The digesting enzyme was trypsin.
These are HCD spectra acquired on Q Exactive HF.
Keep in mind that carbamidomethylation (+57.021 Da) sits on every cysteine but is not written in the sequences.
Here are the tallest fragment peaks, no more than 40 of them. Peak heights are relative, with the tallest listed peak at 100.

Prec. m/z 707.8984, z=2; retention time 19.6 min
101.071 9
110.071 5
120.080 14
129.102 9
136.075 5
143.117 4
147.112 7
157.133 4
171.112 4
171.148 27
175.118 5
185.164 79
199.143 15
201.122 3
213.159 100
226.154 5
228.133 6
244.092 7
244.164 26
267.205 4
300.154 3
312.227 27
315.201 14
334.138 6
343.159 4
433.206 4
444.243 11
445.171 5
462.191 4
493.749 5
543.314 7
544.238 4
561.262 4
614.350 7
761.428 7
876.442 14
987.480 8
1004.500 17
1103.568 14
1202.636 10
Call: LVVVQDFAVEAPK (99%)
Molecular formula: C66H107N15O19 | Monoisotopic mass: 1413.7868 Da | Mass error: -3.2 ppm | Explained intensity: 90% | Backbone bonds with an ion: 10 of 12 | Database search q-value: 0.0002 | Measured neutral mass: 1413.782 Da
Annotation:
101.071 9 Q immonium
110.071 5 n/a
120.080 14 F immonium
129.102 9 y1-H2O
136.075 5 n/a
143.117 4 int(AV-CO)
147.112 7 y1
157.133 4 n/a
171.112 4 int(AV)
171.148 27 int(VV-CO)
175.118 5 n/a
185.164 79 a2
199.143 15 int(VV)
201.122 3 n/a
213.159 100 b2
226.154 5 y2-H2O
228.133 6 int(VQ)
244.092 7 int(QD)
244.164 26 y2
267.205 4 n/a
300.154 3 int(AVE)
312.227 27 b3
315.201 14 y3
334.138 6 int(DFA)
343.159 4 int(VQD)
433.206 4 int(DFAV)
444.243 11 y4
445.171 5 n/a
462.191 4 n/a
493.749 5 y9-H2O++
543.314 7 y5
544.238 4 n/a
561.262 4 n/a
614.350 7 y6
761.428 7 n/a
876.442 14 y8
987.480 8 y9-NH3
1004.500 17 y9
1103.568 14 y10
1202.636 10 y11